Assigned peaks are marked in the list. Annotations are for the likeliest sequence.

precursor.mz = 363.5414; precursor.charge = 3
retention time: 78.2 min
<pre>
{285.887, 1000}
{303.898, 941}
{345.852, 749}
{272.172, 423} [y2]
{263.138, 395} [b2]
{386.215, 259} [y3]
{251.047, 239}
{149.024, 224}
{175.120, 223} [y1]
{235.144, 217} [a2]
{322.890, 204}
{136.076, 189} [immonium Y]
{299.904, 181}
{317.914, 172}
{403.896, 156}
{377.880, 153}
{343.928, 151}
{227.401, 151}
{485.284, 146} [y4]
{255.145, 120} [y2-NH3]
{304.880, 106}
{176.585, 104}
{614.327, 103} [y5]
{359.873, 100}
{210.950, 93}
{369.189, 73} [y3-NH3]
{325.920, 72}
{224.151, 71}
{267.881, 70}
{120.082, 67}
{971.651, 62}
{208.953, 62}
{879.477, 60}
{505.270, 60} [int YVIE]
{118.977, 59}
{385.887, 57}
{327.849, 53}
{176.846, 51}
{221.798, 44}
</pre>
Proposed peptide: VYVIEVNPR
Confidence: very high, 99%
Close rivals: nothing close
Intensity explained: 29%
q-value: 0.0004
Source protein: Carbamoyl phosphate synthase large chain (carB, Q04K48)
Species: Streptococcus pneumoniae
Neutral mass: 1087.602 Da
Order not fixed by the main ion series: V1-Y2, V3-I4

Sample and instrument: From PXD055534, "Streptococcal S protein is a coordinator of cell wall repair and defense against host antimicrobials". The origin of the sample is Streptococcus pneumoniae D39. Experimental condition: strain: D39; material: cell lysate; medium: C+Y medium; time: exponential phase (OD600 0.2); extract: GFP-Trap pull-down. Digestion protease: trypsin. Mass spectrometer used: Orbitrap Exploris 480.